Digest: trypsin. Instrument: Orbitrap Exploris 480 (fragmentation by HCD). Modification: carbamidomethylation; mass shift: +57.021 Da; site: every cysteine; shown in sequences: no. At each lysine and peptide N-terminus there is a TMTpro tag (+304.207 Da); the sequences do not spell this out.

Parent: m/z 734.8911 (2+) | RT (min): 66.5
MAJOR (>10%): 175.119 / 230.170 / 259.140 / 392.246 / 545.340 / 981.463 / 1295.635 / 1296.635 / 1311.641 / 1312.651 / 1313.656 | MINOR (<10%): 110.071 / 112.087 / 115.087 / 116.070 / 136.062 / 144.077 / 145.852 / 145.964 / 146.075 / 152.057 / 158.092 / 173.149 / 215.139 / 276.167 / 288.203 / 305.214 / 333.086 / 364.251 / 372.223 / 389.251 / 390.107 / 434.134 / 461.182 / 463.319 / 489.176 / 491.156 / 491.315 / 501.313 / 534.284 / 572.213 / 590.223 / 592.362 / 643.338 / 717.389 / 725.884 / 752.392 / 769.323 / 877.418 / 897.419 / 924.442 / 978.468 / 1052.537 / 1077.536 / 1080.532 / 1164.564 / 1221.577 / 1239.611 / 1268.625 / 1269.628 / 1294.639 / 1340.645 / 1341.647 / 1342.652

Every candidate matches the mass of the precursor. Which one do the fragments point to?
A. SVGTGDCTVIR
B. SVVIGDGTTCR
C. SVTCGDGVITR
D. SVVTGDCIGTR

Option C: SVTCGDGVITR. A count of matched b and y ions gives 8 for A, 6 for B, 15 for C and 7 for D.

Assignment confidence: 0.99
Ions assigned:
545.34 → y5
175.12 → y1
981.46 → b7
259.14 → y2-NH3
392.25 → b1
924.44 → b6
1080.53 → b8
592.36 → b3
491.32 → b2
305.21 → intact tag
978.47 → y9
158.09 → y1-NH3
1077.54 → y10
877.42 → y8
276.17 → y2
717.39 → y7
372.22 → y3-NH3
1052.54 → a8
112.09 → Imm-R-NH3
434.13 → int TCGD
215.14 → int IT
389.25 → y3
333.09 → int CGD
390.11 → int CGDG
463.32 → a2
725.88 → prec-H2O^2
752.39 → b4
364.25 → a1
643.34 → y6-NH3